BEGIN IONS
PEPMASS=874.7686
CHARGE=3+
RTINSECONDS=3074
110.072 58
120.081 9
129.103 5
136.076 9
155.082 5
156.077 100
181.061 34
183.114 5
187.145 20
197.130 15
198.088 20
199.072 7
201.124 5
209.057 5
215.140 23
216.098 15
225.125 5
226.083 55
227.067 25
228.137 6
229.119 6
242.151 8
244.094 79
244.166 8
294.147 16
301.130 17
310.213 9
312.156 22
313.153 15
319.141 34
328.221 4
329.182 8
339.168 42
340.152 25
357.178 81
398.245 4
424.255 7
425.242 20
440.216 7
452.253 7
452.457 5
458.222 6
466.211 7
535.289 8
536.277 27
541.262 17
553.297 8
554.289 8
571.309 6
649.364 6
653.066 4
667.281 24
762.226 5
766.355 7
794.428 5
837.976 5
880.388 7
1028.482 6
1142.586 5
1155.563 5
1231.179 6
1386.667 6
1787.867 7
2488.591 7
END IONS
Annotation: 110.072 = H immonium | 120.081 = F immonium | 136.076 = Y immonium | 156.077 = y1 | 187.145 = internal IT-CO | 197.130 = internal IT-H2O | 201.124 = internal DI-CO | 215.140 = internal IT | 216.098 = a2 | 226.083 = b2-H2O | 227.067 = b2-NH3 | 228.137 = internal NL | 229.119 = internal DI | 242.151 = internal LQ | 244.094 = b2 | 301.130 = y2-H2O | 313.153 = internal PTN | 319.141 = y2 | 329.182 = a3 | 339.168 = b3-H2O | 340.152 = b3-NH3 | 357.178 = b3 | 452.253 = b4-H2O | 466.211 = y3 | 541.262 = internal PTNLD | 553.297 = b5-H2O | 554.289 = b5-NH3 | 571.309 = b5 | 667.281 = y5 | 766.355 = y6 | 1155.563 = y9
Sequences that fit:
1. QDIITLQDPTNLDKFNVSNFYH: 0.90
Elemental formula: C118H176N30O38
Monoisotopic mass: 2621.2762 Da
Precursor mass error: +3.0 ppm
Protein: RING-type E3 ubiquitin-protein ligase PPIL2 (PPIL2, Q13356)
Residues: 153-174
Neutral mass: 2621.284 Da

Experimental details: Species of origin: Homo sapiens. Dissociation method: HCD.